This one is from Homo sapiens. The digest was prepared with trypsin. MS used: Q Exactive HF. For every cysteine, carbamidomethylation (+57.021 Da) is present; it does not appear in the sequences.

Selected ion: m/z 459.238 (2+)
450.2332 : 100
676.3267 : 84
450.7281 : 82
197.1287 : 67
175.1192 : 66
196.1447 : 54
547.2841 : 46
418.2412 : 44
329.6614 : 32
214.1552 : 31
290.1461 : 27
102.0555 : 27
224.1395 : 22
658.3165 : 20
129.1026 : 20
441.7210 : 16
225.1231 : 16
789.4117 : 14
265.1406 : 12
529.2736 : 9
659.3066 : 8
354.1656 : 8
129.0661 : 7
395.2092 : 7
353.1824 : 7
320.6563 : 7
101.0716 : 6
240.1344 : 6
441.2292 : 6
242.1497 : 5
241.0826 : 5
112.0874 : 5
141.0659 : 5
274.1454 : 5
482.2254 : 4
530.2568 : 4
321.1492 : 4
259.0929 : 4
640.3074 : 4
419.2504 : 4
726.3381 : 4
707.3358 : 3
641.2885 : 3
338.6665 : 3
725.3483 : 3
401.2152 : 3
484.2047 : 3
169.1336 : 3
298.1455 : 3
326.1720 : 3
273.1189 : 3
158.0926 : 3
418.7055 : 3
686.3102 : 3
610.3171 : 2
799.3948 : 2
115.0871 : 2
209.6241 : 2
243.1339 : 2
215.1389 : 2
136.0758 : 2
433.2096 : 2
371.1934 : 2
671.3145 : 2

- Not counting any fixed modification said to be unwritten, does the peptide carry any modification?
  No.

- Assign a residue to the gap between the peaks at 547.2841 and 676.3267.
  Gap 129.0426: glutamate (E), residue mass 129.0426.

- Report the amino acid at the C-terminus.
  Arginine, i.e. R.

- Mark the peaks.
  y1 +R 175.1192 | y2 +D 290.1461 | y3 +K 418.2412 | y4 +E 547.2841 | y4²⁺ 274.1454 | y5 +E 676.3267 | y5²⁺ 338.6665 | y6 +L 789.4117 | y6²⁺ 395.2092 | b2 +QL 242.1497 | b3 +E 371.1934 | y1-NH3 158.0926 | y2-NH3 273.1189 | y3-NH3 401.2152 | y4-H2O 529.2736 | y4-NH3 530.2568 | y4-H2O²⁺ 265.1406 | y5-H2O 658.3165 | y5-NH3 659.3066 | y5-H2O²⁺ 329.6614 | b2-H2O 224.1395 | b2-NH3 225.1231 | b3-H2O 353.1824 | b3-NH3 354.1656 | b4-H2O 482.2254 | b5-H2O 610.3171 | b6-H2O 725.3483 | b6-NH3 726.3381 | a1 101.0716 | a2 214.1552 | precursor-H2O²⁺ 450.2332 | precursor-NH3²⁺ 450.7281 | internal LE-CO 215.1389 | internal EE-H2O 241.0826 | internal LE 243.1339 | internal EE 259.0929 | imm E 102.0555 | imm R-NH3 112.0874

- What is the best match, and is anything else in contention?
  - QLEEKDR | 99%

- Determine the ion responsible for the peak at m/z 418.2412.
  m/z 418.2412 is assigned as y3, that is, the last 3 residues (KDR), charge 1+.

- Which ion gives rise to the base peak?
  The identity of the m/z 450.2332 peak is precursor-H2O²⁺: the whole peptide after loss of water.

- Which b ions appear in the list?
  b2 and b3.